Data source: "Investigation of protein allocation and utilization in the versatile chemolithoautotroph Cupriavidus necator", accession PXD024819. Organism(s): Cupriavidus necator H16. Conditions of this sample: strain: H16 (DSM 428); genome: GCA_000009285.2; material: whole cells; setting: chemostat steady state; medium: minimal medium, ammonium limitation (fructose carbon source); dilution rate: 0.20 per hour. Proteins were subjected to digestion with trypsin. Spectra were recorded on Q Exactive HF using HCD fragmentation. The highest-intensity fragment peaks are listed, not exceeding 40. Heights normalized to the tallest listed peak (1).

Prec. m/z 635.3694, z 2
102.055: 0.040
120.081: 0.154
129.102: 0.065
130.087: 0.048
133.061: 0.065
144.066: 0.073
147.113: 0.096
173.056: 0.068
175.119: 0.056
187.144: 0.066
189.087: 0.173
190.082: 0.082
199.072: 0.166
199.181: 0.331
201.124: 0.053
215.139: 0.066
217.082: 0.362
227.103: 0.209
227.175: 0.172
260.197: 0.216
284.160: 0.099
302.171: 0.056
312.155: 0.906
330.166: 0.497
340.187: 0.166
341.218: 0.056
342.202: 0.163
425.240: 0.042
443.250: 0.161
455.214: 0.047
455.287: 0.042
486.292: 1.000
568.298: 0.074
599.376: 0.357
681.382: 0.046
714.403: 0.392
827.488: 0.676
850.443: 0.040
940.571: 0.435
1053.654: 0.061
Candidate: DTIILDIPEIK
Reliability: high, 99%
Modified residues: none; Molecular formula: C58H100N12O19; Precursor error: +1.2 ppm; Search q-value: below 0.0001; Protein's organism: Cupriavidus necator
Explained peaks: 147.113 y1 | 260.197 y2 | 486.292 y4 | 599.376 y5 | 714.403 y6 | 827.488 y7 | 940.571 y8 | 1053.654 y9 | 217.082 b2 | 330.166 b3 | 443.250 b4 | 129.102 y1-H2O | 130.087 y1-NH3 | 199.072 b2-H2O | 312.155 b3-H2O | 425.240 b4-H2O | 189.087 a2 | 302.171 a3 | 187.144 TI-CO internal | 199.181 II-CO internal | 215.139 TI internal | 227.103 PE internal | 227.175 II internal | 340.187 IPE internal | 342.202 ILD internal | 455.214 DIPE internal | 455.287 IILD internal | 102.055 Imm-E